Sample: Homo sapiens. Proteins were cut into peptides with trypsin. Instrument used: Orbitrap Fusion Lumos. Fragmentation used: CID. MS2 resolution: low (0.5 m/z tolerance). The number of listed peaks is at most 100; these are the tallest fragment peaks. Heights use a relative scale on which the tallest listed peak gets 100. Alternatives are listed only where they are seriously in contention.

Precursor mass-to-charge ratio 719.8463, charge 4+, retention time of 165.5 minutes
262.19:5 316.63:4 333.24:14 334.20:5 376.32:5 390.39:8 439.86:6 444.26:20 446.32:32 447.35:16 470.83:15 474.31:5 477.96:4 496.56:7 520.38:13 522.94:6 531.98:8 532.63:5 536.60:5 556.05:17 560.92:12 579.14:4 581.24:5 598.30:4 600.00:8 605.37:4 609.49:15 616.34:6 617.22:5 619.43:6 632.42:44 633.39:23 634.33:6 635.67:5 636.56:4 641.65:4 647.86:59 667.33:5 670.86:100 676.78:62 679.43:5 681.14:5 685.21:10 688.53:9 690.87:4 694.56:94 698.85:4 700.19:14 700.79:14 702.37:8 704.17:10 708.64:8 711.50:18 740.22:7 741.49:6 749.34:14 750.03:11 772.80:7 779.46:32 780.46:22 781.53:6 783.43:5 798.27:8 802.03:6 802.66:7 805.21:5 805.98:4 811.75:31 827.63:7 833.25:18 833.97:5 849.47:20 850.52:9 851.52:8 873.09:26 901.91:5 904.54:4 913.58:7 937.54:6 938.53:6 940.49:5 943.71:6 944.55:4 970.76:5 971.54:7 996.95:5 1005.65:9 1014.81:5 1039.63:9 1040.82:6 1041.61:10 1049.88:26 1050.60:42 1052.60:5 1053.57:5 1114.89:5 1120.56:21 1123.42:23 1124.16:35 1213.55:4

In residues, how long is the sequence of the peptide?
Peptide length = 22 residues.

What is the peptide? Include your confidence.
[TMT6plex]-WLPDHLAAHC[Carbamidomethyl]YAC[Carbamidomethyl]DSAFWLASR
Confidence in the match: high

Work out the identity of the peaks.
262.19 = y2, 333.24 = y3, 390.39 = y6^2+, 446.32 = y4, 632.42 = y5, 633.39 = y5 isotope, 676.78 = b15^3+, 700.19 = b16^3+, 741.49 = b4, 749.34 = b17^3+, 779.46 = y6, 833.25 = b12^2+, 937.54 = y8, 1049.88 = b16^2+, 1052.60 = y9, 1123.42 = b17^2+

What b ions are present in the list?
b4, b12, b15, b16 and b17.

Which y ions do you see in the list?
y2, y3, y4, y5, y6, y8 and y9.